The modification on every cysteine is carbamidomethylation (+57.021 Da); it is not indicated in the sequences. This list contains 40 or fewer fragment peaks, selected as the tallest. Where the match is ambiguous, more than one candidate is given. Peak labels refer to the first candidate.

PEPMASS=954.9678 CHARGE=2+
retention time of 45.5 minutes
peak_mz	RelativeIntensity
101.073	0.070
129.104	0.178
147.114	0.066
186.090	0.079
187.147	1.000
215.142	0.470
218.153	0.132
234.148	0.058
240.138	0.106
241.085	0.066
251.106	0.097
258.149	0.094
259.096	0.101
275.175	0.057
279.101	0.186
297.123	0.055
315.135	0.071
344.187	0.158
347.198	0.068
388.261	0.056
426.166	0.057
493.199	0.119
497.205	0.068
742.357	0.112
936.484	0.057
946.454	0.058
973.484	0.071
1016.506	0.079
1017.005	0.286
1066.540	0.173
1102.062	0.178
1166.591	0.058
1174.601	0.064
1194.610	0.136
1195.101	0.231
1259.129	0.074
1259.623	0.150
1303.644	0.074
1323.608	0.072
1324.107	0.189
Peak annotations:
ion	m/z
y1 +K	147.114
y2 +Q	275.175
y3 +L	388.261
y8	936.484
y10 +TH	1174.601
y11 +E	1303.644
b2 +DY	279.101
b4 +VD	493.199
y1-H2O	129.104
y2-NH3	258.149
a2	251.106
p-NH3++	946.454
immonium Q	101.073
Candidates, best first:
#1 DYVDIETHNAYAELQK - confident
Modified residues: none | Elemental formula: C84H125N21O30 | Monoisotopic mass: 1907.8901 Da | Error: +16.2 ppm | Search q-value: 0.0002 | Protein match: Alpha,alpha-phosphotrehalase (treC, A0A7Z8D0K5) | Position in protein: 377-392 | Species: Carnobacterium divergens

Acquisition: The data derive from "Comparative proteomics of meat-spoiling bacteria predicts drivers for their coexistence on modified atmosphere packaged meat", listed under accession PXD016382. Recorded for this sample: material: bacterial cells; medium: meat simulation medium; time: exponential growth phase. The proteins were cleaved with trypsin. Acquisition: HCD on Q Exactive HF-X.